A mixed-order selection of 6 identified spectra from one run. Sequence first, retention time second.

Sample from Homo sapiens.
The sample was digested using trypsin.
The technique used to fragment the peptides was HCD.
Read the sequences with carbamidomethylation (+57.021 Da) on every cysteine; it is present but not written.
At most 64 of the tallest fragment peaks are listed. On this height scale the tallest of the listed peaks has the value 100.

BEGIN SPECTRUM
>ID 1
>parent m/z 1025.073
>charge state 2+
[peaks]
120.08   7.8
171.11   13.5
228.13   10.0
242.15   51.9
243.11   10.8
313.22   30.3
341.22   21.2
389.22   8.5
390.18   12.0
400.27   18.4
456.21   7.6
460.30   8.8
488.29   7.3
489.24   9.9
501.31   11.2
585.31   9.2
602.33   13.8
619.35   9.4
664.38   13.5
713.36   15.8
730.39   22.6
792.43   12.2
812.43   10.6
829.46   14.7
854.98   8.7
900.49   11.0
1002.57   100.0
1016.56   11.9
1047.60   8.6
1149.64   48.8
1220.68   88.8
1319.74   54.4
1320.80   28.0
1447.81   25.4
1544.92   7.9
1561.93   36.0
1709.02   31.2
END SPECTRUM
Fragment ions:
mz,ion
1002.57,y8+
1220.68,y10+
1319.74,y11+
242.15,b3+
1149.64,y9+
313.22,a4+
1447.81,y12+
730.39,b7+
341.22,b4+
400.27,y3+
713.36,b7-NH3+
829.46,b8+
602.33,b6+
171.11,b2+
664.38,y5+
792.43,y6+
390.18,internal FNQ
1016.56,precursor-NH3++
501.31,y4+
900.49,b9+
243.11,internal NQ
812.43,b8-NH3+
228.13,internal QV
489.24,internal VFNQ
585.31,b6-NH3+
120.08,immonium F
488.29,b5+
Proposed sequence: LGAVFNQVAFPLQYTPRK, probable, 90%
RT: 50.1 min

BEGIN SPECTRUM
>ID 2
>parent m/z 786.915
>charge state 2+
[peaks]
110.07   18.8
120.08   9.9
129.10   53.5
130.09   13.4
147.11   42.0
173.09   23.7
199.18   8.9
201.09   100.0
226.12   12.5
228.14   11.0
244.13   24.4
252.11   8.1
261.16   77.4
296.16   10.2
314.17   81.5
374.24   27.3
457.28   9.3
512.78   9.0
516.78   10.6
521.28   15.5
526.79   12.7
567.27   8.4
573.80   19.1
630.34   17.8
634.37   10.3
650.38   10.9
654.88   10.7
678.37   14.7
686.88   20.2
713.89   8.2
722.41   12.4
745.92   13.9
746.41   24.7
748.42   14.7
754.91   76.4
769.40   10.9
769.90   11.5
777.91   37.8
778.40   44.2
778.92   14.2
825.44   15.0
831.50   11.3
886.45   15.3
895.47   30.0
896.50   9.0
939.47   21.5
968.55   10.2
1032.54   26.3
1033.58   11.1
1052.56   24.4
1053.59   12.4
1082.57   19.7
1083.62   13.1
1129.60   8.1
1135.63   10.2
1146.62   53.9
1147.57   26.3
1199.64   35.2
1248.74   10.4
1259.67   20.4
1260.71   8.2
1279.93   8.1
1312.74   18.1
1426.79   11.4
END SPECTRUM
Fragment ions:
mz,ion
201.09,b2+
314.17,b3+
261.16,y2+
754.91,precursor-CH4SO++
129.10,y1-H2O+
778.40,precursor-NH3++
147.11,y1+
777.91,precursor-H2O++
895.47,y7+
374.24,y3+
1032.54,y8+
1052.56,b9+
244.13,y2-NH3+
173.09,a2+
939.47,b8+
1259.67,y10+
686.88,y11++
1082.57,y9-CH4SO+
573.80,y9++
110.07,immonium H
521.28,y4+
678.37,b6+
130.09,y1-NH3+
526.79,b9++
722.41,y12++
228.14,internal IN
516.78,y8++
296.16,b3-H2O+
120.08,immonium F
713.89,y12-NH3++
252.11,internal NH
Proposed sequence: EALINHFNLM(ox)INK, confident, 99%
RT: 42.7 min

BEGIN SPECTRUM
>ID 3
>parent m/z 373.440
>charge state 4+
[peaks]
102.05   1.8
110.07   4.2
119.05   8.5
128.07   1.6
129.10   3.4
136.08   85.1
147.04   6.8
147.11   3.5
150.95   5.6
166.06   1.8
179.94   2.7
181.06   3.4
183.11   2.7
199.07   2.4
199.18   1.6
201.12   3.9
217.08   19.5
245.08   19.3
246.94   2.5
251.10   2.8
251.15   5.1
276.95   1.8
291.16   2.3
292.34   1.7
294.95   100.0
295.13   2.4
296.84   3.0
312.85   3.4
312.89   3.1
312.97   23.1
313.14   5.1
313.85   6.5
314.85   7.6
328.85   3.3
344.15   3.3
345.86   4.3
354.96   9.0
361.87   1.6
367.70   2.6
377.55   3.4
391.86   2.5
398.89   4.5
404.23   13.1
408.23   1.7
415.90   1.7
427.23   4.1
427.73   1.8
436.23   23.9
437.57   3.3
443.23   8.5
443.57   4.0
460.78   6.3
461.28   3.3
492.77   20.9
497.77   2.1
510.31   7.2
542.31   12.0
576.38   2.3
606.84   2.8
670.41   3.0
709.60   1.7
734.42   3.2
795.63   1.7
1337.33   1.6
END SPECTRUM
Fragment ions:
mz,ion
136.08,immonium Y
436.23,y7++
492.77,y8++
404.23,y7-CH4SO++
542.31,y9++
443.23,y11+++
510.31,y9-CH4SO++
460.78,y8-CH4SO++
110.07,immonium H
201.12,y2-NH3+
147.11,y1+
129.10,y1-H2O+
328.85,y8+++
344.15,internal DEV
251.10,a2+
367.70,y6++
291.16,y7+++
102.05,immonium E
361.87,y9+++
Proposed sequence: YDEVLHM(ox)VRNAK, confident, 99%
RT: 22.3 min

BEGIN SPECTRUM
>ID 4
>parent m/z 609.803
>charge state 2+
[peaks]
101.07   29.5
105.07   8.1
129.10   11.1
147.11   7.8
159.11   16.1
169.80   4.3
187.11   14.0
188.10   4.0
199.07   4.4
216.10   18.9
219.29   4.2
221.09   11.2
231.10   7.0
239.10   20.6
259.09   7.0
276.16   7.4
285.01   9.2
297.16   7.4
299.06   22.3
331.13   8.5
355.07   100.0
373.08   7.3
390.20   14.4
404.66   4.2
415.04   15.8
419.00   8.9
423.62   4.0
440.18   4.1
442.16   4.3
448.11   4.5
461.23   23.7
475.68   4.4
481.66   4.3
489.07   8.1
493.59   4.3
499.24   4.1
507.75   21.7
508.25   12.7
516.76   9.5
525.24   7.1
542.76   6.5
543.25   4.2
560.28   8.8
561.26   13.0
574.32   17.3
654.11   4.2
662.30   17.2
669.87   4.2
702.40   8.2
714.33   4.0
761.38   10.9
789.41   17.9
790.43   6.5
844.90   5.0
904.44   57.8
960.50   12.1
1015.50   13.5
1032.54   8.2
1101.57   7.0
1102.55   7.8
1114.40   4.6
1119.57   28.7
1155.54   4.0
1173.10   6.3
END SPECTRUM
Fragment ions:
mz,ion
904.44,y8+
101.07,immonium Q
461.23,y4+
507.75,y9-H2O++
789.41,y7+
574.32,y5+
159.11,a2+
390.20,y3+
187.11,b2+
129.10,y1-H2O+
516.76,y9++
147.11,y1+
297.16,b3-H2O+
276.16,y2+
Proposed sequence: VSQN(deam)SQLANEK, confident, 98%
RT: 16.6 min

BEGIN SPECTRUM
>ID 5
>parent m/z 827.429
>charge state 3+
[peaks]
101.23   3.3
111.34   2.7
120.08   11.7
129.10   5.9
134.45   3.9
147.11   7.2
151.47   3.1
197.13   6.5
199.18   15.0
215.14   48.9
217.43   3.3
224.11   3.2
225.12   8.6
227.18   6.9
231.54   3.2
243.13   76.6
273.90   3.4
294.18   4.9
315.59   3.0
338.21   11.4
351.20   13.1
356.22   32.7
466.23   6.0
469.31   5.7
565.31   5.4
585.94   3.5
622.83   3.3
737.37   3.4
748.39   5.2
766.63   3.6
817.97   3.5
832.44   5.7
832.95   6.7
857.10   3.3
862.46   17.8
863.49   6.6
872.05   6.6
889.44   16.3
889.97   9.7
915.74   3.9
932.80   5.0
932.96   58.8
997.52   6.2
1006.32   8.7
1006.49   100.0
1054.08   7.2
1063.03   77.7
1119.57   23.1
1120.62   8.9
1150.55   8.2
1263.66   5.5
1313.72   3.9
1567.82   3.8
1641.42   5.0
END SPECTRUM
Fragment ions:
mz,ion
1006.49,y18++
1063.03,y19++
243.13,b2+
932.96,y17++
215.14,a2+
356.22,b3+
1119.57,y20++
862.46,y8+
889.44,y16++
199.18,internal LI-CO
351.20,y3+
120.08,immonium F
338.21,b3-H2O+
225.12,b2-H2O+
147.11,y1+
227.18,internal LI
466.23,y4+
129.10,y1-H2O+
748.39,y7-NH3+
294.18,y2+
Proposed sequence: ELILFSNSDNERSIPSLVDGFK, confident, 99%
RT: 56.4 min

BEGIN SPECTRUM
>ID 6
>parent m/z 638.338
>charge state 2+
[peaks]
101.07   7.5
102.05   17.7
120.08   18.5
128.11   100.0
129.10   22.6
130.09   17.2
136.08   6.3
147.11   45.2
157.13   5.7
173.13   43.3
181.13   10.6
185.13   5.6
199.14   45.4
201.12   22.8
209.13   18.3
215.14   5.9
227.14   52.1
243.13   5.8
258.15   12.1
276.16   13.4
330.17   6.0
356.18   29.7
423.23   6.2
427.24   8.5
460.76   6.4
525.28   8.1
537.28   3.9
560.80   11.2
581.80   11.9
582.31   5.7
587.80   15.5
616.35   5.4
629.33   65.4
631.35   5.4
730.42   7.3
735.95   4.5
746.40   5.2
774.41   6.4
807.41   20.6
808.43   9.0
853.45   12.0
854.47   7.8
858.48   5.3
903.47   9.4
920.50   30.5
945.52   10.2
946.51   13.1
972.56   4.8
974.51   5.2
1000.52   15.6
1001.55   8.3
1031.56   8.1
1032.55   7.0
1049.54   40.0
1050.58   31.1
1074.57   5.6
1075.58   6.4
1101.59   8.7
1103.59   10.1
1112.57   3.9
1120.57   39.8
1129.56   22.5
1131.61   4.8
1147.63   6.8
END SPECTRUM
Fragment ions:
mz,ion
128.11,a1+
629.33,precursor-H2O++
227.14,b2+
199.14,a2+
147.11,y1+
1049.54,y8+
1120.57,y9+
920.50,y7+
356.18,b3+
129.10,y1-H2O+
1129.56,b9+
807.41,y6+
120.08,immonium F
209.13,b2-H2O+
102.05,immonium E
130.09,y1-NH3+
1000.52,b8+
276.16,y2+
258.15,y2-H2O+
853.45,b7+
560.80,y9++
903.47,y7-NH3+
427.24,b7++
525.28,y8++
460.76,y7++
423.23,y3+
215.14,internal EL-CO
243.13,internal EL
537.28,y4+
Proposed sequence: (ac)-LAELNRNFEK, confident, 99%
RT: 34.9 min